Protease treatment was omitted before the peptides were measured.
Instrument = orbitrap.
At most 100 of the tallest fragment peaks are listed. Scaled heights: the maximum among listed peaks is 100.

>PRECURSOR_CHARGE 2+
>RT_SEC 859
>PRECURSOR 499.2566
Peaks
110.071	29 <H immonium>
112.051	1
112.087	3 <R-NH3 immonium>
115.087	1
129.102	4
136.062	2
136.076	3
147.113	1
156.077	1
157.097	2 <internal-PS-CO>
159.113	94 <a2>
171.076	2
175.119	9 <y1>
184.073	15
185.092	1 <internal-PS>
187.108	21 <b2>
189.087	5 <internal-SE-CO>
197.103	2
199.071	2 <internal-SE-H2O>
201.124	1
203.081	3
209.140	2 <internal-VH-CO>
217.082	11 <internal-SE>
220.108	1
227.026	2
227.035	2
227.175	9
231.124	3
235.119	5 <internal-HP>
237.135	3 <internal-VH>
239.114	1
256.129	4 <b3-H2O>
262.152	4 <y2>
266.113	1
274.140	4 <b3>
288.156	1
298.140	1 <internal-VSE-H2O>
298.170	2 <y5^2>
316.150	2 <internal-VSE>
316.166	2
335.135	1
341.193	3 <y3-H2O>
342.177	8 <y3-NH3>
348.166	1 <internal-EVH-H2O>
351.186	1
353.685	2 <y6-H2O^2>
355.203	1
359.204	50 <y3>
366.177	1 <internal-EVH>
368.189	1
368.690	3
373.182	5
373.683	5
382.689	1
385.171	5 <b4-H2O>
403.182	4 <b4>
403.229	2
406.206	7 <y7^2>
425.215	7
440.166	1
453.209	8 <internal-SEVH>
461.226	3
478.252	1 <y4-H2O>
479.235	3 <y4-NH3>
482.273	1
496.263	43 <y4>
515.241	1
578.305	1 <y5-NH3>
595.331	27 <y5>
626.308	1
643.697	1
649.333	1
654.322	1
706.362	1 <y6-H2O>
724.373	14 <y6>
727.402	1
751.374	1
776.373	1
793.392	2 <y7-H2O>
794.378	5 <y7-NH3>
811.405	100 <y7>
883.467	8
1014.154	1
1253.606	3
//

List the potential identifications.
SVSEVHPSR
Confidence in the match: 0.99
Runners-up: none in contention

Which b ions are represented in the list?
b2, b3 and b4.

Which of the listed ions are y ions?
y1, y2, y3, y4, y5, y6 and y7.

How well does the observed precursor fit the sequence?
Theoretical m/z = 499.2567, thus error = -0.2 ppm.